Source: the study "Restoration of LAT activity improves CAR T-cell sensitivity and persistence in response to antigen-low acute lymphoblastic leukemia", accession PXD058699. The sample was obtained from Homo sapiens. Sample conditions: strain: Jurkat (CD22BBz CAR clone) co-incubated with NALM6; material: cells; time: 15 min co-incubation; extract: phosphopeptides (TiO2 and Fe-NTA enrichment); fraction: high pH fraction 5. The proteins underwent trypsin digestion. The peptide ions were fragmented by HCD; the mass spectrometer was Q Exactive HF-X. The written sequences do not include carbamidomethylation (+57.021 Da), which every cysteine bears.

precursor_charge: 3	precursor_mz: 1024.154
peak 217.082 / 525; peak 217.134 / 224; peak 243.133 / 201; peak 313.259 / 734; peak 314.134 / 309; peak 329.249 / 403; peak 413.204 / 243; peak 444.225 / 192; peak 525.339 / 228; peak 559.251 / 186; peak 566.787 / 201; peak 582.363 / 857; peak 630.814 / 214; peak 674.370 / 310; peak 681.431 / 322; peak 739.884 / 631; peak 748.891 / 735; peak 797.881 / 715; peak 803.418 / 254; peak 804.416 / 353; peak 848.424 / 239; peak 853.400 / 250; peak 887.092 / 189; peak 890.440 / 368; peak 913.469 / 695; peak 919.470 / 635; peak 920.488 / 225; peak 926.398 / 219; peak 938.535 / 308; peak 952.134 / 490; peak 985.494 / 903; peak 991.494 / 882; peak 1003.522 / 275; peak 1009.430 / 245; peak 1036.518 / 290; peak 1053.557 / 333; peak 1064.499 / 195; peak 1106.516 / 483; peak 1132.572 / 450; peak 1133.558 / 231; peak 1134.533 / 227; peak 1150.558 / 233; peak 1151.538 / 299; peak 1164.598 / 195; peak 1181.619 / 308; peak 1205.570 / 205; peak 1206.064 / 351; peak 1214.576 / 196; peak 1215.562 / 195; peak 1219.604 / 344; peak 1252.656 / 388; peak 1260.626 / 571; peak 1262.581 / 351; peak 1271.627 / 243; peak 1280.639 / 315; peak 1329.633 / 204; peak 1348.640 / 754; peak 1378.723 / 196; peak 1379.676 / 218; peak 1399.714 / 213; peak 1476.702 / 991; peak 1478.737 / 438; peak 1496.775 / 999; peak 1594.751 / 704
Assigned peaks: 313.259 y2+, 525.339 y4+, 582.363 y5+, 681.431 y6+, 848.424 y7+, 1036.518 y9+, 1151.538 y10+, 1594.751 y14+, 797.881 y14++, 1134.533 y20++, 1329.633 y23++, 952.134 y25+++, 217.082 b2+, 314.134 b3+, 413.204 b4+, 674.370 b6+, 803.418 b7+, 890.440 b8+, 1106.516 b10+, 1219.604 b11+, 1348.640 b12+, 1476.702 b13+, 938.535 y9-H3PO4+, 1053.557 y10-H3PO4+, 1181.619 y11-H3PO4+, 1262.581 y11-NH3+, 1252.656 y12-H3PO4+, 1399.714 y13-H3PO4+, 1496.775 y14-H3PO4+, 748.891 y14-H3PO4++, 853.400 y15-NH3++, 1214.576 y22-H3PO4++, 1280.639 y23-H3PO4++, 991.494 precursor-H3PO4+++, 243.133 internal-EL, 329.249 internal-PVK[Label:2H(4)], 444.225 internal-QPFA, 559.251 internal-PFAQD
Top hit: SEPVK[Label:2H(4)]EESSELEQPFAQDTSS[Phospho]VGPDR[Label:13C(6)]K[Label:2H(4)], moderate, 70% or SEPVK[Label:2H(4)]EESSELEQPFAQDTS[Phospho]SVGPDR[Label:13C(6)]K[Label:2H(4)], very low, 20% or SEPVK[Label:2H(4)]EESSELEQPFAQDT[Phospho]SSVGPDR[Label:13C(6)]K[Label:2H(4)], very low, 5%
The fragments leave the site open.